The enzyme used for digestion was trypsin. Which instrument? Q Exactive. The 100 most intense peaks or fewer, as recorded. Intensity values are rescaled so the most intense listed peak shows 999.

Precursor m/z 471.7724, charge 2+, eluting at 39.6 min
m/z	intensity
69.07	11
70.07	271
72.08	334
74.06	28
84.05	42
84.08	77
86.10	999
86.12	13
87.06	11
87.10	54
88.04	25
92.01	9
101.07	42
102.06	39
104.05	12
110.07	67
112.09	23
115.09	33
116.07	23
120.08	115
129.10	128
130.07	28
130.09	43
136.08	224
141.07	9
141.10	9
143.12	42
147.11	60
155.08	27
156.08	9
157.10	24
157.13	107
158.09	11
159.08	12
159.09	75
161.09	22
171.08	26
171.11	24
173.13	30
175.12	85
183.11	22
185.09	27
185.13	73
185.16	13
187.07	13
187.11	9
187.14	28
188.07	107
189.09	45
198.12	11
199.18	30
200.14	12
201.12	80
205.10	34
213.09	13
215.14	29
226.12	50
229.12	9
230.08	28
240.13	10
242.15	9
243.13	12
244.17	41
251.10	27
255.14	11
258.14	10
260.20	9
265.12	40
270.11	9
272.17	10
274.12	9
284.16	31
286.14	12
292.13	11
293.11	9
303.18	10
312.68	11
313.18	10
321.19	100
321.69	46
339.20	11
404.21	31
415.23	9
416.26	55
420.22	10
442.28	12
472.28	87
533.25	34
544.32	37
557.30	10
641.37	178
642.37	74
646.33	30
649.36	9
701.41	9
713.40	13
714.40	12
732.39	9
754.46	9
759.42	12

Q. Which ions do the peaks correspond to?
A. y1 +R = 175.12 | y3 +AG = 303.18 | y4 +L = 416.26 | y5 +Q = 544.32 | y6 +P = 641.37 | y6++ = 321.19 | y7 +I = 754.46 | b2 +TS = 189.09 | y1-NH3 = 158.09 | y6-NH3++ = 312.68 | b2-H2O = 171.08 | b3-H2O = 284.16 | a1 = 74.06 | a2 = 161.09 | internal LA-CO = 157.13 | internal SI-CO = 173.13 | internal SI-H2O = 183.11 | internal LA = 185.13 | internal PQ-CO = 198.12 | internal SI = 201.12 | internal PQ = 226.12 | internal QL = 242.15 | internal IPQ = 339.20 | imm(P) = 70.07 | imm(Q-NH3) = 84.05 | imm(L/I) = 86.10 | imm(Q) = 101.07 | imm(R-NH3) = 112.09 | imm(L/I) iso1 = 87.10 | y6++ iso1 = 321.69 | y6 iso1 = 642.37

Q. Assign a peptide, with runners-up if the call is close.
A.
  TSIPQLAGR [99%]

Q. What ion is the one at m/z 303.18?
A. m/z 303.18 represents y3, namely the last 3 residues (AGR), charge 1+.